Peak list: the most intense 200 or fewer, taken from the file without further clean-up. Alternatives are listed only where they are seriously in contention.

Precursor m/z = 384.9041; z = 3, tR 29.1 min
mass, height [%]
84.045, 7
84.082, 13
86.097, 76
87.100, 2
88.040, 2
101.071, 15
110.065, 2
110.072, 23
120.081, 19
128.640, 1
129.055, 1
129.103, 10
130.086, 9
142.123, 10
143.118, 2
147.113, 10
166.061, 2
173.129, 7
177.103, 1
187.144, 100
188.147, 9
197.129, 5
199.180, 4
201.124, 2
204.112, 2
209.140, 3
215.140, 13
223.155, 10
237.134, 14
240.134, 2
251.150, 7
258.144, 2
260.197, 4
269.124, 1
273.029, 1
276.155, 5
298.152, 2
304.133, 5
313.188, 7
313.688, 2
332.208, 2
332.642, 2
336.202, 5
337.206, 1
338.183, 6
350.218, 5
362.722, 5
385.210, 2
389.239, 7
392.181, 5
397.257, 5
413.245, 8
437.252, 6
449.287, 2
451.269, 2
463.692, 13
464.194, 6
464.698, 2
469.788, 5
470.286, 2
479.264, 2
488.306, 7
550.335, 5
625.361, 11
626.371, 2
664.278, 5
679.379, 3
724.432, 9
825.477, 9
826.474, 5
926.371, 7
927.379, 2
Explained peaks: 147.113 y1, 276.155 y2, 389.239 y3, 488.306 y4, 625.361 y5, 313.188 y5^2, 724.432 y6, 362.722 y6^2, 825.477 y7, 413.245 y7^2, 469.788 y8^2, 215.140 b2, 129.103 y1-H2O, 130.086 y1-NH3, 258.144 y2-H2O, 197.129 b2-H2O, 187.144 a2, 173.129 internal-TV-CO, 201.124 internal-TV, 209.140 internal-VH-CO, 237.134 internal-VH, 336.202 internal-VHV, 338.183 internal-TVH, 350.218 internal-HVI, 437.252 internal-TVHV, 449.287 internal-VHVI, 451.269 internal-ITVH, 479.264 internal-HVIE, 84.045 Imm-E-H2O, 84.082 Imm-K-NH3, 86.097 Imm-L/I, 110.072 Imm-H, 87.100 Imm-L/I+i, 188.147 a2+i, 313.688 y5^2+i, 337.206 internal-VHV+i, 470.286 y8^2+i, 826.474 y7+i
Call: TIITVHVIEK (99%)
Modifications: none
Calculated mass: 1151.6914 Da
Share of listed intensity explained: 73%
Bond coverage: 8 of 9
Protein's organism: Saccharomyces cerevisiae
Measured neutral mass: 1151.690 Da

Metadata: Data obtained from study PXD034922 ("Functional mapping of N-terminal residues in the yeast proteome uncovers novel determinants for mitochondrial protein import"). Taxonomy: Saccharomyces cerevisiae. The study tests whether N-terminal acetyltransferases NatA, NatB and NatC bind translating ribosomes that make specific sets of proteins, especially mitochondrial precursors for NatC. Protein A-tagged catalytic subunits (Ard1p, Nat3p, Mak3p) were immunoprecipitated by selective translating ribosome affinity purification, with an untagged strain as control. Co-purified proteins were identified by label-free LC-MS/MS in two independent experiments. Recorded for this sample: strain: BY4741; material: cells; genotype: ARD1-protein A tagged; treatment: bait Ard1p (NatA); extract: IgG affinity purification of translating ribosomes (sel-TRAP). The peptides result from digestion with trypsin. Spectra were acquired by HCD fragmentation; the instrument was Q Exactive.